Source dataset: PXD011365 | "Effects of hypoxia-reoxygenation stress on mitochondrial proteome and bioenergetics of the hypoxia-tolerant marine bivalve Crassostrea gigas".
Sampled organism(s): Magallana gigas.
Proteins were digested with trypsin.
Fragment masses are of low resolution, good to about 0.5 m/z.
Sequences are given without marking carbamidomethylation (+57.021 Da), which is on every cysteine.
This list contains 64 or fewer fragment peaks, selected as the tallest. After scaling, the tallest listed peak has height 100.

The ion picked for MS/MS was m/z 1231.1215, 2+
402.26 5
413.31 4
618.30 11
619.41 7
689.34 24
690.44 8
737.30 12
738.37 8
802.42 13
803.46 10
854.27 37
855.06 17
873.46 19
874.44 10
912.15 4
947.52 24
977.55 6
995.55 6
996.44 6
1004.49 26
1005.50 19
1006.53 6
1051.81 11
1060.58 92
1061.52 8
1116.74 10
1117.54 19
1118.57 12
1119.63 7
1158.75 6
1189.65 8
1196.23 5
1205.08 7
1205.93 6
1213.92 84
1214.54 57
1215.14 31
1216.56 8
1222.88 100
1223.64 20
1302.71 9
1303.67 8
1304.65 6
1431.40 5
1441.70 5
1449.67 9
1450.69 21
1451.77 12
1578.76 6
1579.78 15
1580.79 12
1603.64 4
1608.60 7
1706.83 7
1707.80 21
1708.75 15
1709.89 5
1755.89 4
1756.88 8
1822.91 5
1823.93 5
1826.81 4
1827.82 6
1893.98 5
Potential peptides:
- QTLPEADKEFNAIMALASEVQR 99%
Mods: none | Formula: C106H173N29O36S | Precursor mass error: -1.4 ppm | Matched intensity: 29% | Backbone bonds with an ion: 12 of 21 | Protein's organism: Magallana gigas | Neutral mass: 2460.228 Da
Fragment matches:
y3	402.26
y5	618.30
y6	689.34
y7	802.42
y8	873.46
y9	1004.49
y10	1117.54
y12	1302.71
y13	1449.67
y14	1578.76
y15	1706.83
y15(2+)	854.27
y20(2+)	1116.74
b7-H2O	737.30
b9-NH3	995.55
b16-NH3	1755.89
b17-NH3	1826.81
y6+i	690.44
y8+i	874.44
y9+i	1005.50
y10+i	1118.57
y12+i	1303.67
b17-NH3+i	1827.82